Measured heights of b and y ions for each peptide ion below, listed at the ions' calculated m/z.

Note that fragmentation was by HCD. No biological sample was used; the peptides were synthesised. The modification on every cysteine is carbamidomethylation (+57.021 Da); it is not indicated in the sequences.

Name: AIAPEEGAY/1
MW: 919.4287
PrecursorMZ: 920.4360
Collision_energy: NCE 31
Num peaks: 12
182.08 14 y(1)
185.13 12 b(2)
253.12 11 y(2)
256.17 8 b(3)
310.14 4 y(3)
439.18 14 y(4)
568.22 4 y(5)
611.30 3 b(6)
665.28 100 y(6)
668.33 6 b(7)
736.31 23 y(7)
739.36 7 b(8)

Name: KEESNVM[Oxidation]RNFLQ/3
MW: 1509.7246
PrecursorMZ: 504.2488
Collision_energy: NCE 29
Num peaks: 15
147.08 100 y(1)
258.14 2 b(2)
260.16 8 y(2)
387.19 3 b(3)
462.24 1 y(7) 2+
474.22 2 b(4)
495.74 4 b(8) 2+
552.76 28 b(9) 2+
588.26 8 b(5)
626.29 88 b(10) 2+
627.30 14 y(10) 2+
677.37 4 y(5)
682.84 49 b(11) 2+
687.33 4 b(6)
824.41 4 y(6)

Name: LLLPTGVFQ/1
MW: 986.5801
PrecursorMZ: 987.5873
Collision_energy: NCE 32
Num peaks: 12
147.08 7 y(1)
227.18 25 b(2)
294.14 29 y(2)
340.26 6 b(3)
393.21 2 y(3)
450.23 4 y(4)
551.28 4 y(5)
595.38 6 b(6)
648.34 100 y(6)
694.45 12 b(7)
761.42 22 y(7)
841.52 2 b(8)

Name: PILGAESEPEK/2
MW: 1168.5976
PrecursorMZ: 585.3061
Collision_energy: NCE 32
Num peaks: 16
147.11 7 y(1)
211.14 67 b(2)
276.16 4 y(2)
324.23 9 b(3)
373.21 65 y(3)
381.25 3 b(4)
452.29 2 b(5)
502.25 3 y(4)
581.33 2 b(6)
589.28 11 y(5)
718.33 8 y(6)
789.36 9 y(7)
797.40 3 b(8)
846.38 60 y(8)
959.47 100 y(9)
1072.55 14 y(10)

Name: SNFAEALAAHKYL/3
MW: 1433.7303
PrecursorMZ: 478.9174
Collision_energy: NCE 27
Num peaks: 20
132.10 46 y(1)
202.08 93 b(2)
295.17 40 y(2)
349.15 14 b(3)
351.70 10 y(6) 2+
408.24 24 y(7) 2+
423.26 18 y(3)
443.76 37 y(8) 2+
508.28 79 y(9) 2+
543.80 81 y(10) 2+
560.32 23 y(4)
617.33 100 y(11) 2+
620.27 3 b(6)
631.36 25 y(5)
674.36 8 y(12) 2+
702.39 35 y(6)
815.48 19 y(7)
886.51 16 y(8)
1015.56 12 y(9)
1086.59 4 y(10)

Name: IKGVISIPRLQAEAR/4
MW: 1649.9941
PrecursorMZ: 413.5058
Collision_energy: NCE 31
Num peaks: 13
175.12 4 y(1)
242.19 4 b(2)
246.16 12 y(2)
314.18 3 y(8) 3+
375.20 1 y(3)
398.28 3 b(4)
446.24 2 y(4)
470.77 100 y(8) 2+
513.31 2 y(14) 3+
527.31 4 y(9) 2+
570.83 14 y(10) 2+
598.39 7 b(6)
687.38 3 y(6)

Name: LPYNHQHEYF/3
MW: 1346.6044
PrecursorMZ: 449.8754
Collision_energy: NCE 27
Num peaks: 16
166.09 41 y(1)
211.14 3 b(2)
329.15 19 y(2)
430.69 2 y(6) 2+
445.72 8 b(7) 2+
487.71 5 y(7) 2+
510.24 27 b(8) 2+
569.24 13 y(8) 2+
591.77 5 b(9) 2+
595.25 5 y(4)
617.77 100 y(9) 2+
723.31 4 y(5)
753.37 2 b(6)
860.37 5 y(6)
974.41 7 y(7)
1137.47 3 y(8)

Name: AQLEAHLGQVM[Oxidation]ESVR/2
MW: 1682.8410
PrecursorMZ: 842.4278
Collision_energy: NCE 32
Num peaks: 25
175.12 19 y(1)
200.10 62 b(2)
313.19 27 b(3)
361.22 15 y(3)
442.23 16 b(4)
490.26 10 y(4)
513.27 10 b(5)
586.30 32 y(10) 2+
621.82 21 y(11) 2+
637.30 11 y(5)
650.33 51 b(6)
686.34 6 y(12) 2+
736.37 12 y(6)
742.88 27 y(13) 2+
763.41 46 b(7)
820.43 6 b(8)
864.42 5 y(7)
921.45 100 y(8)
948.49 6 b(9)
1034.53 53 y(9)
1047.56 5 b(10)
1171.59 34 y(10)
1242.63 23 y(11)
1371.67 9 y(12)
1484.75 4 y(13)